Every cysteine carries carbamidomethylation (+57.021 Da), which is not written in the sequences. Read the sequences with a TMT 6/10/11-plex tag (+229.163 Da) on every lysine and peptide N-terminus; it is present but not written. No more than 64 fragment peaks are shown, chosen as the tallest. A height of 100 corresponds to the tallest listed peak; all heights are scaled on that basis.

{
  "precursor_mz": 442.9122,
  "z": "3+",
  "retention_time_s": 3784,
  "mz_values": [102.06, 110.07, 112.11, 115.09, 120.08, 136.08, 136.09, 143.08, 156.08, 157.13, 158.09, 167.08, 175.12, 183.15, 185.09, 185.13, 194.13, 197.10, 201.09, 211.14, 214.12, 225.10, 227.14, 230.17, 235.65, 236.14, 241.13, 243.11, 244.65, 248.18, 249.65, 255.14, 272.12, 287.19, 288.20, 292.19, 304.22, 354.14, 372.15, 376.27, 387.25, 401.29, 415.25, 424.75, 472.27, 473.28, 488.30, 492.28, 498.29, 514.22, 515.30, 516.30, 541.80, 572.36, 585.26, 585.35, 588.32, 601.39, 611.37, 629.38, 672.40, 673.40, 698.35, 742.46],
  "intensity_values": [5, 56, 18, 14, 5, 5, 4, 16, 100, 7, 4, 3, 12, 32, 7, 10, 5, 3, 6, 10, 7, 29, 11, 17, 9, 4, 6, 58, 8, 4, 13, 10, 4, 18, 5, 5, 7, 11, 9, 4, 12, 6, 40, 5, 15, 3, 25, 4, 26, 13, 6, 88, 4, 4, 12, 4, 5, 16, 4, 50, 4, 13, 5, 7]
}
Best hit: GQTLLAAAESH
Conf.: 99%
Not ruled out: -
Mods: only the fixed ones
Error: +0.4 ppm
Bonds covered: 9 of 10
Protein match: Leucine rich alpha-2-glycoprotein 1 (LRG1, A0AAA9TBW3)
Matched peaks: imm E at 102.06, imm H at 110.07, int. AA-CO at 115.09, int. AA at 143.08, y(1) at 156.08, int. LA-CO at 157.13, int. LA at 185.13, int. AE at 201.09, int. AAA at 214.12, y(2)-H2O at 225.10, intact tag at 230.17, y(2) at 243.11, int. AAE at 272.12, b(1) at 287.19, y(3)-H2O at 354.14, y(3) at 372.15, a(2) at 387.25, b(2) at 415.25, a(3) at 488.30, b(3)-H2O at 498.29, y(5) at 514.22, b(3) at 516.30, y(6) at 585.26, a(4) at 601.39, b(4)-H2O at 611.37, b(4) at 629.38, y(7) at 698.35, b(5) at 742.46

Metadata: The sample is from Bos taurus. Recorded for this sample: strain: Holstein; material: blood plasma. Enzymatic digestion was performed using trypsin. Which instrument? Q Exactive Plus.